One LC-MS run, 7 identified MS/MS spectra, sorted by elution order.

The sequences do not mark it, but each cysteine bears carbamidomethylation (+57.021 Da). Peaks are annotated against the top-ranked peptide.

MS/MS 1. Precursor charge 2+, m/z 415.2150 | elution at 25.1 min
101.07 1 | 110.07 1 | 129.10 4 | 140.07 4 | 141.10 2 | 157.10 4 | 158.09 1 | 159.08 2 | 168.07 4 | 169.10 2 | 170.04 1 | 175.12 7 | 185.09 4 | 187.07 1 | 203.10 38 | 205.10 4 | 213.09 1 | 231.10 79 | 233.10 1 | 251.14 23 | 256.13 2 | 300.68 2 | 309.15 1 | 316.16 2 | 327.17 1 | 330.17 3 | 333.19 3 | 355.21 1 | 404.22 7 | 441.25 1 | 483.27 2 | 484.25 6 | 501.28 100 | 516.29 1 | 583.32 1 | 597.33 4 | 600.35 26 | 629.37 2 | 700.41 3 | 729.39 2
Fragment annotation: y(3) +AHK (355.21); y(4) +E (484.25); y(5) +L (597.33); b(2) +TM (233.10); y(1)-H2O (129.10); a(2) (205.10); H immonium (110.07)
Call: TMLEAHK 0.90
Formula: C35H60N10O11S
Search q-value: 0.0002
Protein: Mitochondrial calcium uniporter regulator 1 (Mcur1, Q9CXD6)
Protein's organism: Mus musculus
Observed mass: 828.415 Da
Apparently also in the isolation window: TEVPASAR (2+, m/z 415.72): y(1) (175.12); b(2) (231.10); b(3) (330.17); y(3) (333.19); y(4) (404.22); y(5) (501.28); y(6) (600.35); y(7) (729.39)

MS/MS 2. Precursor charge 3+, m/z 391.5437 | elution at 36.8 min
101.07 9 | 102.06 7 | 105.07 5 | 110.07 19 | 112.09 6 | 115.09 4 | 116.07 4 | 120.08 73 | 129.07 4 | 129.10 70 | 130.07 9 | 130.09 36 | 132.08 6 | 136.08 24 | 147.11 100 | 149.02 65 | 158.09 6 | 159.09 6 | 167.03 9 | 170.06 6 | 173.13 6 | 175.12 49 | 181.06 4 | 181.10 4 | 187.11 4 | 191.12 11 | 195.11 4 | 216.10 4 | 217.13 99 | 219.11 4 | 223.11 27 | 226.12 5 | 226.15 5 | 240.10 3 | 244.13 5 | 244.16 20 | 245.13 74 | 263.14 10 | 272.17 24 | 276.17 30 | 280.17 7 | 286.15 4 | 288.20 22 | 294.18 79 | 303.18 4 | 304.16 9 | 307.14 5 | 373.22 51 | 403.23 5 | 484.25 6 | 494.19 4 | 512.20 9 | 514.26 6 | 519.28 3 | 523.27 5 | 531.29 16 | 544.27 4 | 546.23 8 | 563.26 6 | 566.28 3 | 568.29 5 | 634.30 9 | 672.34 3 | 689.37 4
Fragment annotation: y(1) +R (175.12); y(2) +T (276.17); y(3) +P (373.22); y(3)^2 (187.11); b(6) (672.34); y(1)-NH3 (158.09); y(4)-NH3 (484.25); y(5)-NH3^2 (286.15); y(9)-NH3^2 (514.26); b(5)-NH3 (568.29); Q immonium (101.07); R-NH3 immonium (112.09); W immonium (159.09)
Call: KVGWNSQPTR 0.90
Formula: C51H81N17O15
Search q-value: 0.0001
Protein: Isobutyryl-CoA dehydrogenase, mitochondrial (Acad8, Q9D7B6)
Protein's organism: Mus musculus
Observed mass: 1171.609 Da

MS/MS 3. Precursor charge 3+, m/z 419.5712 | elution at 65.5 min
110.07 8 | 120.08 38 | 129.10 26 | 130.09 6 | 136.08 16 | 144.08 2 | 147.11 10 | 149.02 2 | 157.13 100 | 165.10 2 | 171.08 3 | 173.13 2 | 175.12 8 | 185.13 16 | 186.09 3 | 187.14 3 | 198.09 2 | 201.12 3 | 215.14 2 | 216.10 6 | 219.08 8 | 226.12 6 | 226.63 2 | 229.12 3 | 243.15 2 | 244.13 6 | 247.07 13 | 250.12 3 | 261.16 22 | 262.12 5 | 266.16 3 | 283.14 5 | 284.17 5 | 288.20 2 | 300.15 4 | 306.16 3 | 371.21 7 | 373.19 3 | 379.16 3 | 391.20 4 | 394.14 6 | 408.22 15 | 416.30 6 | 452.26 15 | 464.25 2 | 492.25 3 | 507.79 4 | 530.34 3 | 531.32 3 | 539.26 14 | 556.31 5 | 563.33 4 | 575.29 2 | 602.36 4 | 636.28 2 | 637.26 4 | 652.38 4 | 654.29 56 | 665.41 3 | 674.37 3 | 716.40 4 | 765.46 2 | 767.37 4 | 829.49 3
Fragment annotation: y(1) +K (147.11); y(2) +H (284.17); y(4) +PA (452.26); y(4)^2 (226.63); y(6) +TV (652.38); y(7) +L (765.46); b(2) +IT (215.14); b(4) +NY (492.25); y(1)-H2O (129.10); y(1)-NH3 (130.09); y(2)-H2O (266.16); a(2) (187.14); a(4) (464.25); H immonium (110.07); Y immonium (136.08)
Call: ITNYLTVPAHK 0.90
Formula: C58H93N15O16
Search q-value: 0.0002
Protein: Sodium/hydrogen exchanger 1 (Slc9a1, Q61165)
Protein's organism: Mus musculus
Observed mass: 1255.692 Da
Apparently also in the isolation window: AIDMFNK (2+, m/z 419.71): b(2) (185.13); y(2) (261.16); b(3) (300.15); y(3) (408.22); y(4) (539.26); y(5) (654.29); y(6) (767.37)

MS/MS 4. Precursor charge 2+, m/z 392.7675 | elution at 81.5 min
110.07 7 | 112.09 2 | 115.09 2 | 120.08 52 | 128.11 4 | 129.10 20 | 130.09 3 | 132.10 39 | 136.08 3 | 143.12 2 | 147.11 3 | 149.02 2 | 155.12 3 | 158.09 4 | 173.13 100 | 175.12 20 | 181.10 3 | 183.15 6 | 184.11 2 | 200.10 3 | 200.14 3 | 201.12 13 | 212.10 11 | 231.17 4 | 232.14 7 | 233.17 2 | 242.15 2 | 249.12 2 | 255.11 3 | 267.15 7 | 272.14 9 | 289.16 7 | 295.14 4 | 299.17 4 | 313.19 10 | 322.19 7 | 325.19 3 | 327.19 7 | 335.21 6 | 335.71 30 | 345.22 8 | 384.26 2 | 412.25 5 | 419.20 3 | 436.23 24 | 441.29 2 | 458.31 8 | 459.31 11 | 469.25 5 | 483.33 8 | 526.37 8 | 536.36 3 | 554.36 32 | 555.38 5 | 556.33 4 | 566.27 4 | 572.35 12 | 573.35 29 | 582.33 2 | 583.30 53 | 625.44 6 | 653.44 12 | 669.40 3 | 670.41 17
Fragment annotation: y(1) +I (132.10); y(2) +V (231.17); b(5) (483.33); b(6) +A (554.36); b(7) +V (653.44); b(5)-H2O^2 (233.17); b(6)-H2O (536.36); a(6) (526.37); a(7) (625.44); precursor-NH3^2 (384.26)
Call: KLLGAAVI 0.90
Formula: C37H69N9O9
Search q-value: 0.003
Protein: Transmembrane protein 176A (Tmem176a, Q9DCS1)
Protein's organism: Mus musculus
Observed mass: 783.520 Da
Apparently also in the isolation window: LPNLLGR (2+, m/z 391.75): y(1) (175.12); y(2) (232.14); b(3) (325.19); y(3) (345.22); y(4) (458.31); y(5) (572.35); y(6) (669.40)

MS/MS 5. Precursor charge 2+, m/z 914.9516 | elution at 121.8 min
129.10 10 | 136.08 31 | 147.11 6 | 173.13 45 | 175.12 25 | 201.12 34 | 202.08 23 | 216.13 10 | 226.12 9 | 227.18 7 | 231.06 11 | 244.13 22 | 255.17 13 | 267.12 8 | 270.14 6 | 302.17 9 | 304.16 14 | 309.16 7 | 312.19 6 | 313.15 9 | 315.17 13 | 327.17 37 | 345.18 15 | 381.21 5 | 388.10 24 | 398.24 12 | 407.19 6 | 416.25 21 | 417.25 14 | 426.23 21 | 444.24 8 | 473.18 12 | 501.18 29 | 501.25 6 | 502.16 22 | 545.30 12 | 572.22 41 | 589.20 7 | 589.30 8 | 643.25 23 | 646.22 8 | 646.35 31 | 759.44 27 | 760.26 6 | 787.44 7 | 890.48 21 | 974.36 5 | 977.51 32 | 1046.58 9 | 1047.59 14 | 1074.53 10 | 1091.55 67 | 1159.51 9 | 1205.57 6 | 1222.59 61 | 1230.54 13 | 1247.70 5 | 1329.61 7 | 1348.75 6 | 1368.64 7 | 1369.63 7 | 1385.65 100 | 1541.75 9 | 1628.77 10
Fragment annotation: y(1) +R (175.12); y(2) +E (304.16); y(3) +I (417.25); y(4) +Q (545.30); y(5) +T (646.35); y(6) +L (759.44); y(7) +M (890.48); y(8) +S (977.51); y(9) +N (1091.55); y(10) +M (1222.59); y(11) +Y (1385.65); y(13) +GV (1541.75); y(14) +S (1628.77); b(2) +SL (201.12); b(4) +SG (345.18); b(5) +V (444.24); y(9)-NH3 (1074.53); y(10)-NH3 (1205.57); y(11)-NH3 (1368.64); b(3)-H2O (270.14); b(4)-H2O (327.17); b(5)-H2O (426.23); b(6)-H2O (589.30); a(2) (173.13); a(5) (416.25); int SGV-H2O (226.12); int SGV (244.13); int SGVY (407.19); Y immonium (136.08)
Call: SLSGVYMNSMLTQIER 0.99
Formula: C77H129N21O26S2
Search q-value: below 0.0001
Protein: Solute carrier organic anion transporter family member 1A1 (Slco1a1, Q9QXZ6)
Protein's organism: Mus musculus
Observed mass: 1827.889 Da
Apparently also in the isolation window: SNIWVAGDAACFYDIK (2+, m/z 915.43): y(1) (147.11); b(2) (202.08); b(3) (315.17); b(4) (501.25); y(10) (1159.51); y(11) (1230.54); y(12) (1329.61)

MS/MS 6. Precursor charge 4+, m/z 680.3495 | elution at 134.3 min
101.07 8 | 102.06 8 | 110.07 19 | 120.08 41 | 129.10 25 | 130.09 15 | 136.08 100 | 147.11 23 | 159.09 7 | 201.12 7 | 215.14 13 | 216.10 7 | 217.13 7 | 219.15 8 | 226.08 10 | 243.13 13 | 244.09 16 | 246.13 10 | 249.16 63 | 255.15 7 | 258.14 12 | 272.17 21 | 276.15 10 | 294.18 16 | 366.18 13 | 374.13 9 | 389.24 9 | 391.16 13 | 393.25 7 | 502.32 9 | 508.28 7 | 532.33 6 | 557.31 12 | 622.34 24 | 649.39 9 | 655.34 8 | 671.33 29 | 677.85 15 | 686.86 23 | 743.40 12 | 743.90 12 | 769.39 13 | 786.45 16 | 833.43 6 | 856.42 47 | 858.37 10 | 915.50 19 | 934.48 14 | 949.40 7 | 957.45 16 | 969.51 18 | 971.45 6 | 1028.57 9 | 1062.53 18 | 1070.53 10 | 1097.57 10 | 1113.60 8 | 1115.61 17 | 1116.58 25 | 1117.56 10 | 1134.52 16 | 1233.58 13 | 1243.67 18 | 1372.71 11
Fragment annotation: y(1) +K (147.11); y(2) +E (276.15); y(3) +L (389.24); y(4) +L (502.32); y(5) +F (649.39); y(6) +H (786.45); y(7) +E (915.50); y(8) +I (1028.57); y(9) +S (1115.61); y(11) +GA (1243.67); y(11)^2 (622.34); y(12) +E (1372.71); y(12)^2 (686.86); y(13)^2 +I (743.40); b(10) (1134.52); b(11) +V (1233.58); y(1)-H2O (129.10); y(1)-NH3 (130.09); y(2)-H2O (258.14); y(12)-H2O^2 (677.85); a(2) (249.16); int SI (201.12); int IE-CO (215.14); int GAS (216.10); int IE (243.13); int DIH (366.18); E immonium (102.06); H immonium (110.07); F immonium (120.08); Y immonium (136.08); y(13)^2 M+1 (743.90)
Call: YIDIHFNSSGVIEGASIEHFLLEK 0.99
Formula: C125H188N30O38
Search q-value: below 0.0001
Protein: Unconventional myosin-VIIb (Myo7b, Q99MZ6)
Protein's organism: Mus musculus
Observed mass: 2717.369 Da
Apparently also in the isolation window: QDFLSNFDVFK (2+, m/z 680.33): b(2) (244.09); y(2) (294.18); b(3) (391.16); y(3) (393.25); y(4) (508.28); y(5) (655.34); y(6) (769.39); y(7) (856.42); y(8) (969.51); y(9) (1116.58)

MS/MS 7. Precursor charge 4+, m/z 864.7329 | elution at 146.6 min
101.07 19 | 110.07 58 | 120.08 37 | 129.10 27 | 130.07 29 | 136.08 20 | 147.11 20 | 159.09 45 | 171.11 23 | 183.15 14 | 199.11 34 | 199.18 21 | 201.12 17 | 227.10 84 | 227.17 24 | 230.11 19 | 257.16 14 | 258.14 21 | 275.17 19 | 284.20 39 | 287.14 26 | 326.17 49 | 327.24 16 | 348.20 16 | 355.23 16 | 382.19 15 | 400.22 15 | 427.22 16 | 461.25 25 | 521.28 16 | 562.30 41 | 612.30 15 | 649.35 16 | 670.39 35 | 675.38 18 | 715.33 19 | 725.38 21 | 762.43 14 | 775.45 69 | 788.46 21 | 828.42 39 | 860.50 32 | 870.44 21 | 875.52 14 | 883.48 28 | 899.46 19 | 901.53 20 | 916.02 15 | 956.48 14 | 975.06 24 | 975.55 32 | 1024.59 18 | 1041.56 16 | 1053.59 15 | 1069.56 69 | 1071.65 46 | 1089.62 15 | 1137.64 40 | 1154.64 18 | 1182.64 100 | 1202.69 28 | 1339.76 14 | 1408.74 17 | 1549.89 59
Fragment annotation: y(1) +K (147.11); y(2) +Q (275.17); y(3) +W (461.25); y(4) +T (562.30); y(5) +L (675.38); y(6) +L (788.46); y(9) +GLI (1071.65); y(10) +M (1202.69); y(11) +H (1339.76); y(11)^2 (670.39); y(13) +PL (1549.89); y(13)^2 (775.45); y(15)^2 +GI (860.50); y(17)^2 +TQ (975.06); y(18)^2 +V (1024.59); y(20)^2 +PE (1137.64); b(2) +LG (171.11); b(3) +L (284.20); b(4) +A (355.23); b(8) (883.48); b(9) +W (1069.56); b(10) +L (1182.64); b(12) +PE (1408.74); y(1)-H2O (129.10); y(2)-H2O (257.16); y(2)-NH3 (258.14); y(16)-NH3^2 (916.02); a(4) (327.24); a(9) (1041.56); int PE-CO (199.11); int LI-CO (199.18); int VT (201.12); int PE (227.10); int LI (227.17); int TQ (230.11); int TQG (287.14); int PEV (326.17); int PLH (348.20); int PFH (382.19); int TQGI (400.22); int PEVT (427.22); int PEVTQG (612.30); int PLHMGL (649.35); int PFHFW (715.33); int PFHFWL (828.42); Q immonium (101.07); H immonium (110.07); F immonium (120.08); W immonium (159.09); y(17)^2 M+1 (975.55)
Call: LGLAPFHFWLPEVTQGIPLHMGLILLTWQK 0.99
Formula: C169H255N39O37S
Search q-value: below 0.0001
Observed mass: 3454.902 Da

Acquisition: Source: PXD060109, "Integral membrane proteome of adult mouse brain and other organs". In terms of species, the sample is from Mus musculus. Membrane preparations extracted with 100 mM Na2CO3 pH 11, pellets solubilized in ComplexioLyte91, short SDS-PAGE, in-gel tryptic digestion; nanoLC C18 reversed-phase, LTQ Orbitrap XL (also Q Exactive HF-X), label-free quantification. The sample: genotype: wild type; material: kidney; extract: integral membrane fraction (carbonate-extracted); time: adult. Protease used: trypsin.